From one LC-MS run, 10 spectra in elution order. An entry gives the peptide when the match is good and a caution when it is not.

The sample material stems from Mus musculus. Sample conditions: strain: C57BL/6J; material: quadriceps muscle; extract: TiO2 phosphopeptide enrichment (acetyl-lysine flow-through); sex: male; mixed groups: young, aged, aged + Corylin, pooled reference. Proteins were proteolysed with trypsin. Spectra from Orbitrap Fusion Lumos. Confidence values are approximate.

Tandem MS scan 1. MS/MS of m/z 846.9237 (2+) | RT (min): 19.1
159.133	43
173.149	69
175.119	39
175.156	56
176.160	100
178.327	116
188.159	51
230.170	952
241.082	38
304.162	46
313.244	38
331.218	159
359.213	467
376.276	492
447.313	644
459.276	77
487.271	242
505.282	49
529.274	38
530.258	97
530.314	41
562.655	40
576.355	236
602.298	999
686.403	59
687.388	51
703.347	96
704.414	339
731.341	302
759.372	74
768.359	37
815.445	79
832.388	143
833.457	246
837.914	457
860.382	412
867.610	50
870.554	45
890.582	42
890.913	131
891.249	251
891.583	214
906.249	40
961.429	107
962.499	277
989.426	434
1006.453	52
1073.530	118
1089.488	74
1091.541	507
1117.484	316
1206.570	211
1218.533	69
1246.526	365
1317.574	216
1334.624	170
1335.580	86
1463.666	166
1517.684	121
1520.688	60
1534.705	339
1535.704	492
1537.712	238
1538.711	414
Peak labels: b3+ (602.298); tag ion (230.170); y2+ (447.313); y7+ (1091.541); y1+ (376.276); b1+ (359.213); prec-H2O++ (837.914); b6+ (989.426); b5+ (860.382); b8+ (1246.526); y4+ (704.414); b7+ (1117.484); b4+ (731.341); y6+ (962.499); y5+ (833.457); b2+ (487.271); y3+ (576.355); b9+ (1317.574); y8+ (1206.570); y9+ (1334.624); a1+ (331.218); a5+ (832.388); y7-H2O+ (1073.530); a6+ (961.429); a4+ (703.347); y5-H2O+ (815.445); a2+ (459.276); a7+ (1089.488); a8+ (1218.533); y4-H2O+ (686.403); y4-NH3+ (687.388)
Likeliest peptide: [+229.1629]-EQDEEEQEAK[+229.1629]
Certainty: 75%
Next best: -

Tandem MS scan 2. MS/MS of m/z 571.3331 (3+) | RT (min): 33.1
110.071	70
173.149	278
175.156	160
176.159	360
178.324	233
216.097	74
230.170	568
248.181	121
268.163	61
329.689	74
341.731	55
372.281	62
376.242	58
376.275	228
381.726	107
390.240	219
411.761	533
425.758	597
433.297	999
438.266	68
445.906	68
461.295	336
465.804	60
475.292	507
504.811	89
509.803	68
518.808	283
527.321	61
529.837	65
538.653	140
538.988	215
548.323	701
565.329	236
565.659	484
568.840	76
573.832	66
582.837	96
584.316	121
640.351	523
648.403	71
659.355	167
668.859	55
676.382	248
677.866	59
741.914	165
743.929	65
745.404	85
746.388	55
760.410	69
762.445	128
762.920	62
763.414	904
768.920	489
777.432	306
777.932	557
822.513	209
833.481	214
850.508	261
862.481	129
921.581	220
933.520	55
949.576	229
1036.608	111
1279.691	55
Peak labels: y2+ (433.297); y5+ (763.414); y3+ (548.323); b6++ (425.758); tag ion (230.170); b10++ (640.351); b7++ (475.292); prec-NH3+++ (565.659); b8++ (518.808); b6+ (850.508); y4+ (676.382); prec-H2O+++ (565.329); b7+ (949.576); y1+ (376.275); a7+ (921.581); b5++ (390.240); b6-NH3+ (833.481); a6+ (822.513); y4-NH3+ (659.355); y6+ (862.481); b5-NH3+ (762.445); b8+ (1036.608); b5-NH3++ (381.726); b9++ (582.837); y5-H2O+ (745.404); y4-H2O++ (329.689); int(SQ) (216.097); b4-NH3+ (648.403); b2-NH3+ (438.266); b8-H2O++ (509.803); b9-H2O++ (573.832); b3-NH3++ (268.163); y5-NH3+ (746.388); b11++ (668.859); y7+ (933.520); b10+ (1279.691)
Likeliest peptide: [+229.1629]-S[-18.0106]RPLNAVSQDGK[+229.1629]
Certainty: 90%
Next best: -
Molecular formula: C68[13C]8H128N20[15N]2O22 | Calculated mass: 1710.9783 Da | Share of listed intensity explained: 65% | Bond coverage: 7 of 11 | Residues whose order the peaks leave open: S1-N5

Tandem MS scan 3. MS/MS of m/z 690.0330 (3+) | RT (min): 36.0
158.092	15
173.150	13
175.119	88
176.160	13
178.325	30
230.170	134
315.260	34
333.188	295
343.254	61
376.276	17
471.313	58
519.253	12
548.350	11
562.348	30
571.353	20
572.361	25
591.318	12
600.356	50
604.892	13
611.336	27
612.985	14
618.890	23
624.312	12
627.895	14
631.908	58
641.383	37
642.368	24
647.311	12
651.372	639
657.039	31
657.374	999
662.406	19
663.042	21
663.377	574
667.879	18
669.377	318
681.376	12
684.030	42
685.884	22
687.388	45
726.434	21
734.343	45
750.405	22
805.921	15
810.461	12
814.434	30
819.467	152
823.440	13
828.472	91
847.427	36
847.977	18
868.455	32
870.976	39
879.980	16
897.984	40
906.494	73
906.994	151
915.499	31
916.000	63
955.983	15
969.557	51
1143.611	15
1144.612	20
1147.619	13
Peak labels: prec-H3PO4+++ (657.374); b4-H2O+ (669.377); b11-H2O++ (819.467); tag ion (230.170); b11++ (828.472); y1+ (175.119); b1+ (343.254); b2+ (471.313); b3+ (600.356); b4+ (687.388); prec-H2O+++ (684.030); a1+ (315.260); b6-H2O++ (562.348); y13-H3PO4++ (814.434); a3+ (572.361); y10-H3PO4++ (642.368); b7-H2O++ (618.890); y12-H3PO4++ (750.405); y11-H3PO4++ (685.884); b9-H2O++ (726.434); b6++ (571.353); b8-H2O++ (662.406); b12-H2O++ (847.977); y1-NH3+ (158.092); b7++ (627.895)
Likeliest peptide: [+229.1629]-LQESPK[+229.1629]LSQAN[+0.9840]GT[+79.9663]R
Certainty: 50%
Next best: [+229.1629]-LQES[+79.9663]PK[+229.1629]LSQANGTR picked at isotope +1 (confidence 10%)

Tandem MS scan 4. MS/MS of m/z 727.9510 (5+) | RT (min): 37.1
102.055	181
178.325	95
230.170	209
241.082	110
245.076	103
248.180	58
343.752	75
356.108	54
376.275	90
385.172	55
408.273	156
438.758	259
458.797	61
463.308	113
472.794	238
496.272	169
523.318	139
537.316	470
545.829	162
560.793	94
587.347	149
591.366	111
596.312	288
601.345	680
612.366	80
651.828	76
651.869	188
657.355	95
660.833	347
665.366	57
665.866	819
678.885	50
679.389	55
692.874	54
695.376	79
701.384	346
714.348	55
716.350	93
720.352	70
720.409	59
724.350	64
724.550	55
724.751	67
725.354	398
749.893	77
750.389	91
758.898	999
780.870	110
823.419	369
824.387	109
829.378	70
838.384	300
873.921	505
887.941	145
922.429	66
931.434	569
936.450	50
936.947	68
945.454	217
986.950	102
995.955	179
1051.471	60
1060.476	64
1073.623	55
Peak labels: b9++ (758.898); b7++ (665.866); b6++ (601.345); y15++ (931.434); y14++ (873.921); b5++ (537.316); b10++ (823.419); y10++ (660.833); b8++ (701.384); y9++ (596.312); y6++ (438.758); b4++ (472.794); b12++ (945.454); tag ion (230.170); E immonium (102.055); y16++ (995.955); y7++ (496.272); b3++ (408.273); b11++ (887.941); y2+ (463.308); y4+ (591.366); y12++ (780.870); int(EE[-18.0106]) (241.082); y13++ (824.387); int(DE) (245.076); y16-H2O++ (986.950); b7-NH3++ (657.355); y8++ (560.793); y11++ (716.350); b9-NH3++ (750.389); y1+ (376.275); b9-H2O++ (749.893); y10-H2O++ (651.828); b2++ (343.752); b12-NH3++ (936.947); prec-NH3^5 isotope (724.751); y15-H2O++ (922.429); y17++ (1060.476); prec-H2O^5 (724.350); y17-H2O++ (1051.471); y5+ (720.409); prec-NH3^5 (724.550); b5+ (1073.623); b8-NH3++ (692.874); b12-H2O++ (936.450)
Likeliest peptide: [+229.1629]-K[+229.1629]VEEEQEADEEDVSEE[-18.0106]EAEDREGASK[+229.1629]
Certainty: 30%
Next best: [+229.1629]-K[+229.1629]VEEEQEADEEDVSEEE[-18.0106]AEDREGASK[+229.1629] (confidence 25%); [+229.1629]-K[+229.1629]VEEEQEADEEDVS[-18.0106]EEEAEDREGASK[+229.1629] (confidence 20%); [+229.1629]-K[+229.1629]VEEEQEADEEDVSE[-18.0106]EEAEDREGASK[+229.1629] (confidence 10%)

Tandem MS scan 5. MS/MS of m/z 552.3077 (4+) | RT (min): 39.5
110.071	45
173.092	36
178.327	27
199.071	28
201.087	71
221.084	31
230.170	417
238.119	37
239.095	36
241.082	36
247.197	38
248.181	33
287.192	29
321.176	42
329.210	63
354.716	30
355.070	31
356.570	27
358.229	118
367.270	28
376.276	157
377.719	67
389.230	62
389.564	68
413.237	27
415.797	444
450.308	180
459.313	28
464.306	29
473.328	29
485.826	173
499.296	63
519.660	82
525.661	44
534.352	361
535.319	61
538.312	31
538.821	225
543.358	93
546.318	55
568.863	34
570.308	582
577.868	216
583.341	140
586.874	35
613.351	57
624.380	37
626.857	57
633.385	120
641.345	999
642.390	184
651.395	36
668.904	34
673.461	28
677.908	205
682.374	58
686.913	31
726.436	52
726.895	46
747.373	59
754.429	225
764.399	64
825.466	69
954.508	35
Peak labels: b5+ (641.345); b4+ (570.308); y3++ (415.797); tag ion (230.170); y6-H3PO4++ (534.352); b6+ (754.429); y7-H3PO4++ (577.868); y9-H3PO4++ (677.908); y8-H3PO4++ (642.390); y4-H3PO4++ (450.308); y5-H3PO4++ (485.826); y1+ (376.276); y6++ (583.341); b2+ (358.229); int(AE) (201.087); b7+ (825.466); y6+++ isotope (389.564); y4++ (499.296); y6+++ (389.230); y8-H2O++ (682.374); a5+ (613.351); y7++ (626.857); a6+ (726.436); y9++ (726.895); int(AE-CO) (173.092); b8+ (954.508); b1+ (287.192); y2++ (367.270)
Likeliest peptide: [+229.1629]-GAPN[+0.9840]ALAESPAS[+79.9663]PK[+229.1629]K[+229.1629]
Certainty: 90%
Next best: -
Molecular formula: C86[13C]12H164N20[15N]3O31P | Calculated mass: 2205.2015 Da | Share of listed intensity explained: 75% | Bond coverage: 12 of 14 | Residues whose order the peaks leave open: P3-N4, P10-A11

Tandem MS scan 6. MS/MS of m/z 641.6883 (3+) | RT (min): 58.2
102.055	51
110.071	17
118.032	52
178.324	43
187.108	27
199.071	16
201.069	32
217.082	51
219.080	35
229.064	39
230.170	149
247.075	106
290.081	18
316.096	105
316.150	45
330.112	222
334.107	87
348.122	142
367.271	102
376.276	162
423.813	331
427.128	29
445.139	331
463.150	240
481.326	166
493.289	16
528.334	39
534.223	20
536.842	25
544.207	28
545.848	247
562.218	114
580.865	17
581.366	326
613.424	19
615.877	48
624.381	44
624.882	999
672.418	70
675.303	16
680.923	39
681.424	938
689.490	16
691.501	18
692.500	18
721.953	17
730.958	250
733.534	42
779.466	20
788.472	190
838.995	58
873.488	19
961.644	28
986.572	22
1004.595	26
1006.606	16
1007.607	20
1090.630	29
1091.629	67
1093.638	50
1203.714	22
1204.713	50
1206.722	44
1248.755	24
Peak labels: -
Likeliest peptide: unknown

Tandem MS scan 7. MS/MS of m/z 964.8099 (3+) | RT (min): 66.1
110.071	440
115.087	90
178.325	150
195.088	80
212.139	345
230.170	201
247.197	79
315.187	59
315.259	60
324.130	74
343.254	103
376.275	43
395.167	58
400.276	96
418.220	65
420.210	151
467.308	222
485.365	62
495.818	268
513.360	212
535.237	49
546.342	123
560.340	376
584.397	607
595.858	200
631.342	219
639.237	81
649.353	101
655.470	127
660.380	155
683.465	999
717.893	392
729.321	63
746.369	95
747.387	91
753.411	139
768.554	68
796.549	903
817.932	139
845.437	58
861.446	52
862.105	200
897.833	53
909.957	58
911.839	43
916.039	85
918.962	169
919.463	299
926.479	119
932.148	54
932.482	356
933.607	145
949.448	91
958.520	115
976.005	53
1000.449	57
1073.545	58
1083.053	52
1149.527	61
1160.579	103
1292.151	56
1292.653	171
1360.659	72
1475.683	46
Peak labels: b5+ (683.465); b6+ (796.549); b4+ (584.397); H immonium (110.071); b9++ (560.340); b8++ (495.818); b7++ (467.308); b3+ (513.360); tag ion (230.170); b10++ (595.858); b7+ (933.607); a5+ (655.470); b1+ (343.254); b2+ (400.276); b16-H2O++ (949.448); int(HG) (195.088); int(HGE) (324.130); a6+ (768.554); a3+ (485.365); a1+ (315.259); int(HGEA) (395.167); prec-H3PO4+++ (932.148)
Likeliest peptide: [+229.1629]-LGIAVIHGEAQDAES[+79.9663]DLVDGRHSPP
Certainty: 45%
Next best: [+229.1629]-LGIAVIHGEAQDAESDLVDGRHS[+79.9663]PP (confidence 45%)

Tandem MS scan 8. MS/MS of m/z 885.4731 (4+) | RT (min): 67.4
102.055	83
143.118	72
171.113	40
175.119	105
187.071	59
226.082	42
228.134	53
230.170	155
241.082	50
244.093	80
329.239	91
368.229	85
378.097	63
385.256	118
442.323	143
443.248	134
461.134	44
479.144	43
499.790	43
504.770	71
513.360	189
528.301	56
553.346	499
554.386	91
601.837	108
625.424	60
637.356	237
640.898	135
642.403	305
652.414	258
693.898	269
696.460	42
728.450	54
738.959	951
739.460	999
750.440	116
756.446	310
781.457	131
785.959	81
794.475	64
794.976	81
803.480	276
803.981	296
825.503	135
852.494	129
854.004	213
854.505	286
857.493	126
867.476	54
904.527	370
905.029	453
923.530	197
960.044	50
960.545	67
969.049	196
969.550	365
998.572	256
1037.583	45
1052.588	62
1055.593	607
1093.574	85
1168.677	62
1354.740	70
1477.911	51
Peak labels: y12++ isotope (739.460); y12++ (738.959); b8+ (1055.593); y5+ (553.346); y15++ isotope (905.029); y15++ (904.527); y16++ isotope (969.550); b5+ (756.446); b4+ (642.403); y13++ isotope (803.981); y14++ isotope (854.505); y13++ (803.480); y6+ (652.414); b7+ (998.572); y14++ (854.004); y9+ (923.530); y16++ (969.049); b3+ (513.360); tag ion (230.170); b2+ (442.323); int(PVK[+229.1629]AAE) (825.503); y10++ (640.898); y7+ (781.457); y8+ (852.494); y3+ (385.256); y1+ (175.119); int(PVK[+229.1629]) (554.386); b1+ (329.239); y3-NH3+ (368.229); E immonium (102.055); y13-H2O++ isotope (794.976); int(EN) (244.093); int(IG-CO) (143.118); b11+ (1354.740); y16-NH3++ (960.545); y13-H2O++ (794.475); b9+ (1168.677); int(PVK[+229.1629]A) (625.424); int(GE) (187.071); b6-H2O+ (867.476); a5+ (728.450); int(GIG) (228.134); y16-H2O++ (960.044); b8-H2O+ (1037.583); int(EN-H2O) (226.082); int(PVK[+229.1629]AA) (696.460); int(IG) (171.113)
Likeliest peptide: [+229.1629]-VLAENEIGIGEPC[+45.9877]ETTEPVK[+229.1629]AAEVPAPIR picked at isotope +2
Certainty: 99%
Next best: -
Molecular formula: C149[13C]8H260N36[15N]2O49S2 | Calculated mass: 3535.8672 Da | Share of listed intensity explained: 85% | Bond coverage: 22 of 28 | Residues whose order the peaks leave open: E6-I7, G10-E11, P12-C13, P18-V19, P25-A26, P27-I28

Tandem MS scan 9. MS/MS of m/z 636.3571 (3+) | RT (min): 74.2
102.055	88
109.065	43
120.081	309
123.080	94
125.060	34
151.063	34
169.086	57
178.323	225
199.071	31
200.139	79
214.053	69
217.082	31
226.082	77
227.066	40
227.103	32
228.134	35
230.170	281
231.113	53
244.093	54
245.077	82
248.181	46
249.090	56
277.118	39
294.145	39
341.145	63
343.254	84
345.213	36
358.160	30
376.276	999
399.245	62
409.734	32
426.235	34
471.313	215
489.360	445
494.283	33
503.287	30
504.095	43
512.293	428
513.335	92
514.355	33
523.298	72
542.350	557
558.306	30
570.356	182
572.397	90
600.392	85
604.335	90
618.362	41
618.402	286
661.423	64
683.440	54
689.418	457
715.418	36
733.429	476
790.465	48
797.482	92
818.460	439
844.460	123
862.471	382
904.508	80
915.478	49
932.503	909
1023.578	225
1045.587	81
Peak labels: y1+ (376.276); b6+ (932.503); b3+ (542.350); y4+ (733.429); b4+ (689.418); y2+ (489.360); b5+ (818.460); y5+ (862.471); F immonium (120.081); y3+ (618.402); tag ion (230.170); b2+ (471.313); y5-H2O+ (844.460); E immonium (102.055); y3-H2O+ (600.392); b1+ (343.254); int(ED) (245.077); b7+ (1045.587); a6+ (904.508); int(NI-CO) (200.139); int(EN-H2O) (226.082); a4+ (661.423); int(EN) (244.093); b6-NH3+ (915.478); a5+ (790.465); int(ED-H2O) (227.066); int(FE) (277.118); y4-H2O+ (715.418); int(NI) (228.134); a3+ (514.355); int(ED-CO) (217.082); int(IED) (358.160)
Likeliest peptide: [+229.1629]-LQAFENIEDEIK[+229.1629]
Certainty: 99%
Next best: -
Molecular formula: C80[13C]8H141N17[15N]2O27 | Calculated mass: 1906.0453 Da | Share of listed intensity explained: 73% | Bond coverage: 11 of 11 | Residues whose order the peaks leave open: none

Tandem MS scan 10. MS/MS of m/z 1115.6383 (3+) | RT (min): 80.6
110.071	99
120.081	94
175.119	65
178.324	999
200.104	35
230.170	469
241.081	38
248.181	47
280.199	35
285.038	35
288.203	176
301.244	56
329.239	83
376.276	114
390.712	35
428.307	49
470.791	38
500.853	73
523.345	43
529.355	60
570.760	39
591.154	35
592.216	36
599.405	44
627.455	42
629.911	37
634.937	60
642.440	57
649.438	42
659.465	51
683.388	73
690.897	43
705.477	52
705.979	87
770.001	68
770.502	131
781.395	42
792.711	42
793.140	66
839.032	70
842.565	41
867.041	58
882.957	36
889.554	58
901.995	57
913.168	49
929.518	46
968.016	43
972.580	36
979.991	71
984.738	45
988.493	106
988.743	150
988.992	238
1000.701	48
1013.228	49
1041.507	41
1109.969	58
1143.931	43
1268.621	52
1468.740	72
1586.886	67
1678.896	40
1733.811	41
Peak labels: tag ion (230.170); b10++ isotope (770.502); H immonium (110.071); F immonium (120.081); b9++ isotope (705.979); b1+ (329.239); y12+ (1468.740); b10++ (770.001); y1+ (175.119); b3+ (529.355); b4+ (642.440); a1+ (301.244); b9++ (705.477); y10+ (1268.621); b2+ (428.307); b7++ (599.405); y8+ (1041.507)
Likeliest peptide: [+229.1629]-VVTLK[+229.1629]PTVLEHTVISLNEGEQYLFR picked at isotope +1
Certainty: 90%
Next best: -
Molecular formula: C148[13C]8H253N35[15N]2O43 | Calculated mass: 3342.8957 Da | Share of listed intensity explained: 30% | Bond coverage: 11 of 24 | Residues whose order the peaks leave open: K5-T7, V8-L9, H11-V13, I14-S15, L16-N17, E18-F24